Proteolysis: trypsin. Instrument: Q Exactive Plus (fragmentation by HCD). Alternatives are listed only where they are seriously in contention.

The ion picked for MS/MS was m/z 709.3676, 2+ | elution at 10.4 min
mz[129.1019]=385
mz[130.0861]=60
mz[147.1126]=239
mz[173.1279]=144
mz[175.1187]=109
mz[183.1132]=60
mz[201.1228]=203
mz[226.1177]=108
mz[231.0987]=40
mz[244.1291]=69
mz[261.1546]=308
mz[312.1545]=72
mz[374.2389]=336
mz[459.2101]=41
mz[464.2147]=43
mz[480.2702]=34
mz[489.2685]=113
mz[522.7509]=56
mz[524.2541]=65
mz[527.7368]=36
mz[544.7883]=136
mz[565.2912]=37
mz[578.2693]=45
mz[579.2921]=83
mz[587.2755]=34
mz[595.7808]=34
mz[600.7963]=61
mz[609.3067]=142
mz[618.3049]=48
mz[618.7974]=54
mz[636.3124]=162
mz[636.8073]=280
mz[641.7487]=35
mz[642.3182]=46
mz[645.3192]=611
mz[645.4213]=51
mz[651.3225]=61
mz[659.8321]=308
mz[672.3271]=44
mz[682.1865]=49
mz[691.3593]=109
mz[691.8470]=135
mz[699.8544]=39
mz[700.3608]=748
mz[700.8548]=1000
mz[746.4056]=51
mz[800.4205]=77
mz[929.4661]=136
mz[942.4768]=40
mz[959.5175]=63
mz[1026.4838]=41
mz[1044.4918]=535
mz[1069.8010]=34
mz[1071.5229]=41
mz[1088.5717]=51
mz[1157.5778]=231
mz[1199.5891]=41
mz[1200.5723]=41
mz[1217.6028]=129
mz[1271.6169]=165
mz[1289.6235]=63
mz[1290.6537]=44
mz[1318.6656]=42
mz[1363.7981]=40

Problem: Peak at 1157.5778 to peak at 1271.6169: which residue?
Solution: A difference of 114.0391 is observed; it matches asparagine (N), residue mass 114.0429.

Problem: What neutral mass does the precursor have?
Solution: 1416.721 Da, found by subtracting 1.00728 from the m/z and multiplying the difference by 2.

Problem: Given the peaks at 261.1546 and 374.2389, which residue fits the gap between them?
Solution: The match is leucine or isoleucine (L/I): gap 113.0843, residue mass 113.0841.

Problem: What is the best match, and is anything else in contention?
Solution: VTEEGRKEDLNK
P(correct): 0.99

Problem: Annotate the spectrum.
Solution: 147.1126 -> y1+, 261.1546 -> y2+, 374.2389 -> y3+, 489.2685 -> y4+, 618.3049 -> y5+, 746.4056 -> y6+, 959.5175 -> y8+, 480.2702 -> y8++, 1088.5717 -> y9+, 544.7883 -> y9++, 1217.6028 -> y10+, 609.3067 -> y10++, 1318.6656 -> y11+, 659.8321 -> y11++, 201.1228 -> b2+, 459.2101 -> b4+, 672.3271 -> b6+, 800.4205 -> b7+, 929.4661 -> b8+, 1044.4918 -> b9+, 522.7509 -> b9++, 1157.5778 -> b10+, 579.2921 -> b10++, 1271.6169 -> b11+, 636.3124 -> b11++, 129.1019 -> y1-H2O+, 130.0861 -> y1-NH3+, 244.1291 -> y2-NH3+, 1199.5891 -> y10-H2O+, 1200.5723 -> y10-NH3+, 600.7963 -> y10-NH3++, 651.3225 -> y11-NH3++, 183.1132 -> b2-H2O+, 312.1545 -> b3-H2O+, 1026.4838 -> b9-H2O+, 173.1279 -> a2+, 700.3608 -> precursor-H2O++, 700.8548 -> precursor-NH3++, 231.0987 -> TE internal

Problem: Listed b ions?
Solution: b2, b4, b6, b7, b8, b9, b10 and b11.

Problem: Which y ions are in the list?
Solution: y1, y2, y3, y4, y5, y6, y8, y9, y10 and y11.